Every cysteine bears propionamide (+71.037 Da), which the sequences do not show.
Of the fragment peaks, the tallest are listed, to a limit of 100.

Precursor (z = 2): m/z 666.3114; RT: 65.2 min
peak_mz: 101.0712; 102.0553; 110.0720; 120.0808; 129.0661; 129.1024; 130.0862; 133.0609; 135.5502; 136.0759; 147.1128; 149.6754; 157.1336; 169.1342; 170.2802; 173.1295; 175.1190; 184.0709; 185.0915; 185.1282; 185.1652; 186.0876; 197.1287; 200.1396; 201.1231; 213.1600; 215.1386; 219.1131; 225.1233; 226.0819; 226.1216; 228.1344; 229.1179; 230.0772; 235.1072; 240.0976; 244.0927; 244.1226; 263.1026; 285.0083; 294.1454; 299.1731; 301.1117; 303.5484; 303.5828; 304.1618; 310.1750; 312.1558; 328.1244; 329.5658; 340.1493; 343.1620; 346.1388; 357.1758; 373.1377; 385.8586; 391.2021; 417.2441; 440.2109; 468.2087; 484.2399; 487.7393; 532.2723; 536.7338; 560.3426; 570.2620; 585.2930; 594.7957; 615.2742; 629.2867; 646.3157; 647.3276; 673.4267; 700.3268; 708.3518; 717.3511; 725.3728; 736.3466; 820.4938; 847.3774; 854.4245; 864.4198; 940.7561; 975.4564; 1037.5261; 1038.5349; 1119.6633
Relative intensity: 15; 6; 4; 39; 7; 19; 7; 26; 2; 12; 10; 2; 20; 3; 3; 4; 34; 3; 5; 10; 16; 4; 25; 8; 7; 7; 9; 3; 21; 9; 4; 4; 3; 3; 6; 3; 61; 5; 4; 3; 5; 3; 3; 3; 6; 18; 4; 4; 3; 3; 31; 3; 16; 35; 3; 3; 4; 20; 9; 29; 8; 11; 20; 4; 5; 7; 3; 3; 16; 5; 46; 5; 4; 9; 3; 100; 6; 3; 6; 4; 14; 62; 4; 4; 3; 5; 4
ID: [-17.0265]-QIDQFANDIER, 90%
Modified residues: cyclisation to pyroglutamate on the N-terminus | Chemical formula: C57H86N16O21 | Intensity explained: 64% | Cleavages seen: 9 of 10 | Protein: Dehydrogenase/reductase SDR family member 6 (BDH2, Q3T046) | Position in protein: 64-74 | Taxon: Bos taurus | Neutral mass: 1330.608 Da | Order not shown by the fragments: Q1-I2
Peak assignments:
* 717.3511 = y6
* 864.4198 = y7
* 244.0927 = internal-DQ
* 646.3157 = y5
* 120.0808 = F immonium
* 357.1758 = internal-IDQ
* 175.1190 = y1
* 340.1493 = b3
* 468.2087 = b4
* 197.1287 = a2
* 225.1233 = b2
* 417.2441 = y3
* 532.2723 = y4
* 304.1618 = y2
* 615.2742 = b5
* 101.0712 = Q immonium
* 487.7393 = y8-H2O(2+)
* 440.2109 = a4
* 700.3268 = y6-NH3
* 201.1231 = internal-ID-CO
* 102.0553 = E immonium
* 629.2867 = y5-NH3
* 975.4564 = y8-NH3
* 186.0876 = internal-AN
* 312.1558 = a3
* 229.1179 = internal-ID
* 219.1131 = internal-FA
* 343.1620 = internal-NDI
* 301.1117 = internal-AND
* 230.0772 = internal-ND

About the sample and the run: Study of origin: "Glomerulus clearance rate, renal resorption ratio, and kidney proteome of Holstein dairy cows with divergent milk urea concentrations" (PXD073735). Origin (species): Bos taurus. Recorded for this sample: strain: German Holstein; material: kidney cortex and medulla; medium: total mixed ration, 15% crude protein. Proteins were cut into peptides with trypsin. Mass spectrometer used: Q Exactive HF.